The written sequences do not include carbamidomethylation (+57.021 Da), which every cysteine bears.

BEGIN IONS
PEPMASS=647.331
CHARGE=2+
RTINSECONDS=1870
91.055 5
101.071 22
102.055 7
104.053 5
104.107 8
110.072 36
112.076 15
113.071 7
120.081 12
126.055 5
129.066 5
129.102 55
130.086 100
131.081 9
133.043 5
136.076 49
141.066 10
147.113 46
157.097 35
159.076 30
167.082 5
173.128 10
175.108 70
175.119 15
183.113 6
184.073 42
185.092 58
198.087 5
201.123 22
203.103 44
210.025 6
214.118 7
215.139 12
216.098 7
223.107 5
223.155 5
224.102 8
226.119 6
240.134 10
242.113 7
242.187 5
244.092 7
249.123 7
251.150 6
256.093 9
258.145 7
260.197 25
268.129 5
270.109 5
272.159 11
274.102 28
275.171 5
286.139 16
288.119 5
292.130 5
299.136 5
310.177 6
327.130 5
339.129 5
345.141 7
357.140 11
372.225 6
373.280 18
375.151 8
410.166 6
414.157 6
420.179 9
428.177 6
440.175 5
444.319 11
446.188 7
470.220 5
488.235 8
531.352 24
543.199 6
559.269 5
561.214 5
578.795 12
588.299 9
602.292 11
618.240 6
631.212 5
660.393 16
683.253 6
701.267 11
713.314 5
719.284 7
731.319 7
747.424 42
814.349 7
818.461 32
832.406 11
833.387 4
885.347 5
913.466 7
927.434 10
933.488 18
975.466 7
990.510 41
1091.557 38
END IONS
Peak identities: y1 +K 147.113, y2 +L 260.197, y3 +L 373.280, y4 +A 444.319, y5 +S 531.352, y6 +E 660.393, y7 +S 747.424, y8 +A 818.461, y9 +D 933.488, y10 +G 990.510, y11 +T 1091.557, b2 +TT 203.103, y1-18 129.102, y1-17 130.086, y2-18 242.187, b2-18 185.092, b3-18 286.139, a2 175.108, internal TG-28 131.081, internal TG-18 141.066, internal TG 159.076, internal GDA 244.092, internal TGD-18 256.093, internal ASE-18 270.109, internal SAL 272.159, internal TGD 274.102, internal ASE 288.119, internal TGDA 345.141, internal TTGD 375.151, E immonium 102.055
Ranking: {"TTTGDASESALLK": "99%"}
Modifications: none; Bonds covered: 11 of 12; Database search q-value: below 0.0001; Order not fixed by the main ion series: none

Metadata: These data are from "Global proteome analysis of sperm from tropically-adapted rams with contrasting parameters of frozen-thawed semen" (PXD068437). The sample was obtained from Ovis aries. Conditions of this sample: strain: hair sheep. Proteins were digested with trypsin. Note that the instrument was Q Exactive Plus.